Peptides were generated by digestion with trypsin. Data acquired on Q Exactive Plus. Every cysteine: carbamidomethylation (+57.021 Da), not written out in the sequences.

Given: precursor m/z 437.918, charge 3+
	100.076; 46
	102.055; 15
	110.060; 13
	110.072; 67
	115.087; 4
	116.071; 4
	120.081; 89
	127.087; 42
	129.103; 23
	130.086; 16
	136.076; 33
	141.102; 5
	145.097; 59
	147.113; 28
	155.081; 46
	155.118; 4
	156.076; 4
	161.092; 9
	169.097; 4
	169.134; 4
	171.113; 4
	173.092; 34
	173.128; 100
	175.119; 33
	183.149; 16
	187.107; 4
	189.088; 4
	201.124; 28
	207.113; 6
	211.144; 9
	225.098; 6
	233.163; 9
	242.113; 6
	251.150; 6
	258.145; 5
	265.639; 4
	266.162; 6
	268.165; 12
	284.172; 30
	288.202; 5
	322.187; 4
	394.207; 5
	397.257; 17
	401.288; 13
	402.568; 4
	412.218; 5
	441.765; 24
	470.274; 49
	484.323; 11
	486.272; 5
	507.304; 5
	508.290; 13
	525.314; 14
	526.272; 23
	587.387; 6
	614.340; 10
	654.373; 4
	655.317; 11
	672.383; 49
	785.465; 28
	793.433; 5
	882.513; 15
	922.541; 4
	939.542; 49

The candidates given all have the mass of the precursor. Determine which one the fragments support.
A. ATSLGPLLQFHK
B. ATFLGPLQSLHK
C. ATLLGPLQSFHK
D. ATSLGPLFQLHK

ATSLGPLFQLHK, candidate D.

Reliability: firm
Fragment matches: y1 (147.11), y2 (284.17), y3 (397.26), y4 (525.31), y5 (672.38), y6 (785.47), y7 (882.51), y7++ (441.77), y8 (939.54), y8++ (470.27), b2 (173.09), y1-H2O (129.10), y1-NH3 (130.09), y2-H2O (266.16), y4-H2O (507.30), y4-NH3 (508.29), b2-H2O (155.08), b3-H2O (242.11), b5-H2O (412.22), a2 (145.10), int. TS-CO (161.09), int. LG (171.11), int. SL-CO (173.13), int. PL-CO (183.15), int. TS (189.09), int. SL (201.12), int. PL (211.14), int. LH (251.15), int. SLG (258.15), int. LGP (268.17), int. PLFQ (486.27), immonium H (110.07), immonium F (120.08)